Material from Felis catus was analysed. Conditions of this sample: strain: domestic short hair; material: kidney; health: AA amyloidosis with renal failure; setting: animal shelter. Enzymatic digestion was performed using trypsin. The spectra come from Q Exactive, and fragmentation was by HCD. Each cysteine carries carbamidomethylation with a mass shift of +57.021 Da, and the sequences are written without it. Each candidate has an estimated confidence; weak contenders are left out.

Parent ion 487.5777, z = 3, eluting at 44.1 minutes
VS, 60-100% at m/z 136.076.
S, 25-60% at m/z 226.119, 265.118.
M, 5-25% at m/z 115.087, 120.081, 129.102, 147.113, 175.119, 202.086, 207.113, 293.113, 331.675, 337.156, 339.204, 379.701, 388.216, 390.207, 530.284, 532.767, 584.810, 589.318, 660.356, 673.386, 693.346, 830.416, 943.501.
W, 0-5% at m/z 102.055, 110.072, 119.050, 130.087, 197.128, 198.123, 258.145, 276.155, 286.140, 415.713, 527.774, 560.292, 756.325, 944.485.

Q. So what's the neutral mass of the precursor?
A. Take the m/z, subtract 1.00728, multiply what remains by 3, and you get 1459.711 Da.

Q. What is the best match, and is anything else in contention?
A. YEPQLPDRWEK (0.99)

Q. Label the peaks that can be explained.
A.
imm(E)	102.06
y(1)-H2O	129.10
y(1)-NH3	130.09
imm(Y)	136.08
y(1)	147.11
internal PQ-CO	198.12
internal PQ	226.12
y(2)-H2O	258.15
a(2)	265.12
y(2)	276.16
b(2)	293.11
internal PQL	339.20
y(9)+++	390.21
y(6)++	415.71
y(8)-NH3++	527.77
y(9)++	584.81
y(6)	830.42
y(7)	943.50